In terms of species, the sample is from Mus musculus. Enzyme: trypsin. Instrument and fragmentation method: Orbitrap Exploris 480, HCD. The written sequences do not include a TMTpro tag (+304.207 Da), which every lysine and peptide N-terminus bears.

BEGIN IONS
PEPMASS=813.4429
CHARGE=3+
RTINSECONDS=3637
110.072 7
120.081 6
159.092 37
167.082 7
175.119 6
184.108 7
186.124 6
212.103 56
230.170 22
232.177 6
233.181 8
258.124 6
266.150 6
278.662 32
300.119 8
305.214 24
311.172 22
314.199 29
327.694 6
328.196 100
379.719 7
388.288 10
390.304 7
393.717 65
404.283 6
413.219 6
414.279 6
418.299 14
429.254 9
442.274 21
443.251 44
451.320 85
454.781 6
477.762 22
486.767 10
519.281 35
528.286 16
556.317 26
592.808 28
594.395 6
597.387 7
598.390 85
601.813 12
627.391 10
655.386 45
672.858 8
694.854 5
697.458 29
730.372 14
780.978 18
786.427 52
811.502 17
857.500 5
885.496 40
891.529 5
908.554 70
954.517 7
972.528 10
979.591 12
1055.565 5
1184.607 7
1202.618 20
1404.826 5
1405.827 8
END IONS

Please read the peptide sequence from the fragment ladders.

The precursor ion (m/z 813.4429, charge 3+) has a neutral mass of 2437.307 Da.

y series, C-terminal end first, starting from the mass of water plus a proton (19.018):
y1 451.320: +432.302 = K(+304.21)
y2 598.390: +147.070 = F
y3 697.458: +99.068 = V
y4 811.502: +114.044 = N
y5 908.554: +97.052 = P
y6 979.591: +71.037 = A
Remainder from the last y ion to MH+: 1458.72 = an unread stretch

b series, read from the N-terminus, beginning at a proton (1.007):
b1 442.274: +441.267 = H with the terminal +304.21
b2 556.317: +114.043 = N
b3 655.386: +99.069 = V
b4 786.427: +131.041 = M
b5 885.496: +99.069 = V
b6 972.528: +87.032 = S
b8 1202.618: +230.090 = a gap, perhaps E + T, or M + V

Given the precursor mass, the b ion at 1202.618 and the y ion at 979.591 break bonds that are 257.11 apart: a gap, perhaps A + W, or E + Q

What the steps support is HNVMVS[gap 230.090][gap 257.11]APNVFK; they leave the rest open.

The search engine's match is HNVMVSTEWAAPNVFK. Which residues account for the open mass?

TE weighs 230.090, for the gap of 230.090.
WA weighs 257.116, for the gap of 257.11.
Calculated mass 2437.307 Da; observed 2437.307 Da.

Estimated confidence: very high, 99%
Explained peaks: 451.320: y1; 598.390: y2; 697.458: y3; 811.502: y4; 908.554: y5; 454.781: y5(2+); 979.591: y6; 442.274: b1; 556.317: b2; 278.662: b2(2+); 655.386: b3; 328.196: b3(2+); 786.427: b4; 393.717: b4(2+); 885.496: b5; 443.251: b5(2+); 972.528: b6; 486.767: b6(2+); 1202.618: b8; 601.813: b8(2+); 694.854: b9(2+); 730.372: b10(2+); 891.529: y5-17; 954.517: b6-18; 477.762: b6-18(2+); 1055.565: b7-18; 528.286: b7-18(2+); 1184.607: b8-18; 592.808: b8-18(2+); 414.279: a1; 627.391: a3; 857.500: a5; 184.108: int. PN-28; 212.103: int. PN; 258.124: int. WA; 311.172: int. PNV; 110.072: imm(H); 120.081: imm(F); 159.092: imm(W); 305.214: whole tag